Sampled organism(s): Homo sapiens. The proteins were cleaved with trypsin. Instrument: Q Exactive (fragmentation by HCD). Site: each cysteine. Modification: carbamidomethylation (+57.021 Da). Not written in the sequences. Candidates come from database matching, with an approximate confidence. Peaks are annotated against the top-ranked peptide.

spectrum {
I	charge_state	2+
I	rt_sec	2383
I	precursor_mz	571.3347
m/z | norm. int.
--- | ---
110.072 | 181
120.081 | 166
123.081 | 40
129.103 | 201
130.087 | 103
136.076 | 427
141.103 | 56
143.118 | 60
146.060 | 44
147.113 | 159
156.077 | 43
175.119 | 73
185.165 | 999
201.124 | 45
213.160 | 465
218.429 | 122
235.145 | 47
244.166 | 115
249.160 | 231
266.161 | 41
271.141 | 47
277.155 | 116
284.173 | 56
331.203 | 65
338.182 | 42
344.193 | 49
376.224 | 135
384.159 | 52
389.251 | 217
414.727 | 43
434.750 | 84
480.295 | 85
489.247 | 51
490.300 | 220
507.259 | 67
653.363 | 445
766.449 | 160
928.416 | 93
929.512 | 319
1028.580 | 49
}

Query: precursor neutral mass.
Multiplying (m/z − 1.00728) by 2 gives a neutral mass of 1140.655 Da.

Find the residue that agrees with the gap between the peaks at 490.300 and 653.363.
Gap: 163.063 | Match: tyrosine (Y) | Residue mass: 163.063

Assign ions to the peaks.
185.17 -> a2+, 213.16 -> b2+, 653.36 -> y4+, 136.08 -> immonium Y, 929.51 -> y6+, 249.16 -> internal-YL-CO, 490.30 -> y3+, 389.25 -> y2+, 129.10 -> y1-H2O+, 766.45 -> y5+, 147.11 -> y1+, 376.22 -> b3+, 277.16 -> internal-YL, 130.09 -> y1-NH3+, 507.26 -> internal-YTK(+114.04), 489.25 -> internal-YTK(+114.04)-H2O, 344.19 -> internal-TK(+114.04), 1028.58 -> y7+

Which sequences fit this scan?
IVYLYTK(+114.04)K - 99%